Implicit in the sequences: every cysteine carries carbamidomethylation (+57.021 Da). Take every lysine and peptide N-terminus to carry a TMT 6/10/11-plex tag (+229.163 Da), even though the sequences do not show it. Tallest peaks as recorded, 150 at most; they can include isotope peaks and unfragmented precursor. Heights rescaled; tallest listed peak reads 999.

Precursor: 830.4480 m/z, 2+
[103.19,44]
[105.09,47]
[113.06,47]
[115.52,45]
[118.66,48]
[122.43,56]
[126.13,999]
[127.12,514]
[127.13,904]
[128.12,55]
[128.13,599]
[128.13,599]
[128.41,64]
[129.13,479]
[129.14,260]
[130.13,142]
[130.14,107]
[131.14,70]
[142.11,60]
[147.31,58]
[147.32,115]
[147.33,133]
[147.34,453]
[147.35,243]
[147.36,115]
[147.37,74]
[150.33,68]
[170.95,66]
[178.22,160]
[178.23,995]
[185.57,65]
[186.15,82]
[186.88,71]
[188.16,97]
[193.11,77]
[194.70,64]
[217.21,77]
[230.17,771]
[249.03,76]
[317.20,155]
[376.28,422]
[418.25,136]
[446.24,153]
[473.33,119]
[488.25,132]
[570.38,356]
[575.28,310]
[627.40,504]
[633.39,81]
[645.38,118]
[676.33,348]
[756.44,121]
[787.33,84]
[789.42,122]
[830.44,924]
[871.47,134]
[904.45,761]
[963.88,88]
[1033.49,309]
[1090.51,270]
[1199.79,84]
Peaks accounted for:
- 376.28: y1
- 473.33: y2
- 570.38: y3
- 627.40: y4
- 756.44: y5
- 871.47: y6
- 317.20: b1
- 446.24: b2
- 575.28: b3
- 676.33: b4
- 789.42: b5
- 904.45: b6
- 1033.49: b7
- 1090.51: b8
- 418.25: a2
- 230.17: intact tag
- 126.13: reporter ion
- 127.12: reporter ion
- 127.13: reporter ion
- 128.12: reporter ion
- 128.13: reporter ion
- 128.13: reporter ion
- 129.13: reporter ion
- 129.14: reporter ion
- 130.13: reporter ion
- 130.14: reporter ion
- 131.14: reporter ion
Possible identities:
#1 SEETLDEGPPK | 0.99
PTMs: only the fixed ones; Matched intensity: 66%; Source protein: peptidylprolyl isomerase (Fkbp3, A0A8I6AGJ8); Organism: Rattus norvegicus; Neutral mass: 1658.881 Da

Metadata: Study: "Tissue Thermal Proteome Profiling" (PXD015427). Source organism: Rattus norvegicus. Protease: trypsin. Fragmentation by HCD; spectra measured on Q Exactive.